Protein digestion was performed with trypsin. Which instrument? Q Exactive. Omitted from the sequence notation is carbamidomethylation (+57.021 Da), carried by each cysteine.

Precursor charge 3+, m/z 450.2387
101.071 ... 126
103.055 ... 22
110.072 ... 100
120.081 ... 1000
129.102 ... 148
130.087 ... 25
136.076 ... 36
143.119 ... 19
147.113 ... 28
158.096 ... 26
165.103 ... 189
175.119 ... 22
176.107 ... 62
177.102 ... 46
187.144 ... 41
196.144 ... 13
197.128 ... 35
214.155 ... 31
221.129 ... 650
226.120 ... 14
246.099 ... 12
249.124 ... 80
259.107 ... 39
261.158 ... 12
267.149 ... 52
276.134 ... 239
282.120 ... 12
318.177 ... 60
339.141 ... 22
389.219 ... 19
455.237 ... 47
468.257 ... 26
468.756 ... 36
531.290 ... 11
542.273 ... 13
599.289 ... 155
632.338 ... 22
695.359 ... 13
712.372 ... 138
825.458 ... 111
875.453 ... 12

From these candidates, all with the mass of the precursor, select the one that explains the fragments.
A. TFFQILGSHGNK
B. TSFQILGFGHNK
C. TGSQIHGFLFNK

Selected: A, TFFQILGSHGNK.

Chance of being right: 99%
Fragment assignments: immonium F 120.081, a2+ 221.129, FQ internal 276.134, y6+ 599.289, y1-H2O+ 129.102, y7+ 712.372, immonium Q 101.071, y8+ 825.458, immonium H 110.072, b2+ 249.124, y3+ 318.177, y4+ 455.237, y9-NH3++ 468.756, y1+ 147.113, y9-H2O++ 468.257, y1-NH3+ 130.087, GSHG internal 339.141, FQI internal 389.219, y5+ 542.273, y7-NH3+ 695.359, GSH internal 282.120, y2+ 261.158